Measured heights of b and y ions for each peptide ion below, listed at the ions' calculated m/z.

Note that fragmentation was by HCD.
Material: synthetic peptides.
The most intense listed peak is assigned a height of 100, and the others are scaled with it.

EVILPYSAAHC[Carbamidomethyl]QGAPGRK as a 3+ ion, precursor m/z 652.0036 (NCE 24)
750.362 ... 100 "y14++"
806.904 ... 17 "y15++"
342.202 ... 16 "b3"
863.446 ... 15 "y16++"
229.118 ... 12 "b2"
455.286 ... 4 "b4"
620.304 ... 4 "y12++"
701.836 ... 3 "y13++"
457.288 ... 2 "y4"
621.303 ... 1 "b11++"

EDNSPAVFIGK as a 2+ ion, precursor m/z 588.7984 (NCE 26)
731.445 ... 100 "y7"
464.287 ... 45 "y4"
204.134 ... 34 "y2"
366.226 ... 19 "y7++"
818.477 ... 19 "y8"
932.520 ... 16 "y9"
317.218 ... 15 "y3"
563.355 ... 12 "y5"
245.077 ... 11 "b2"
634.392 ... 10 "y6"
446.152 ... 9 "b4"
359.120 ... 6 "b3"
409.742 ... 4 "y8++"
147.113 ... 3 "y1"
713.310 ... 2 "b7"
973.463 ... 2 "b9"
1047.547 ... 2 "y10"

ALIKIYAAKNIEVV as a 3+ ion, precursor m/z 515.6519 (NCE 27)
118.086 ... 100 "y1"
664.900 ... 69 "b12++"
217.155 ... 38 "y2"
714.435 ... 33 "b13++"
844.529 ... 28 "b8"
702.455 ... 23 "b6"
539.392 ... 22 "b5"
185.128 ... 21 "b2"
600.379 ... 19 "b11++"
773.492 ... 19 "b7"
543.837 ... 14 "b10++"
298.213 ... 13 "b3"
426.307 ... 5 "b4"
972.624 ... 5 "b9"
1086.667 ... 3 "b10"
486.816 ... 2 "b9++"
680.914 ... 2 "y12++"

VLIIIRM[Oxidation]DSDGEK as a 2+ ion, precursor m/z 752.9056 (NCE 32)
213.160 ... 100 "b2"
333.177 ... 88 "y3"
147.113 ... 75 "y1"
326.244 ... 51 "b3"
535.236 ... 50 "y5"
1172.634 ... 32 "b10"
646.829 ... 29 "y11++"
1229.656 ... 28 "b11"
970.575 ... 26 "b8"
1179.567 ... 26 "y10"
1358.698 ... 18 "b12"
1292.651 ... 17 "y11"
439.328 ... 16 "b4"
703.371 ... 16 "y12++"
590.287 ... 14 "y10++"
615.332 ... 13 "b11++"
708.513 ... 13 "b6"
1066.483 ... 13 "y9"
276.155 ... 12 "y2"
448.204 ... 8 "y4"

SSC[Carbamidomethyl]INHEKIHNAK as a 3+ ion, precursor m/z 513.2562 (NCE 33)
682.349 ... 100 "y11++"
602.333 ... 46 "y10++"
545.791 ... 39 "y9++"
725.865 ... 38 "y12++"
175.071 ... 27 "b2"
469.252 ... 23 "y4"
332.193 ... 19 "y3"
488.770 ... 18 "y8++"
582.336 ... 12 "y5"
710.431 ... 12 "y6"
147.113 ... 11 "y1"
839.473 ... 11 "y7"
218.150 ... 8 "y2"
976.532 ... 7 "y8"
335.102 ... 5 "b3"
1090.575 ... 5 "y9"
696.328 ... 3 "b12++"
291.672 ... 2 "y5++"
355.719 ... 2 "y6++"
603.788 ... 2 "b10++"
699.288 ... 2 "b6"
235.130 ... 1 "y4++"
535.258 ... 1 "b9++"
828.331 ... 1 "b7"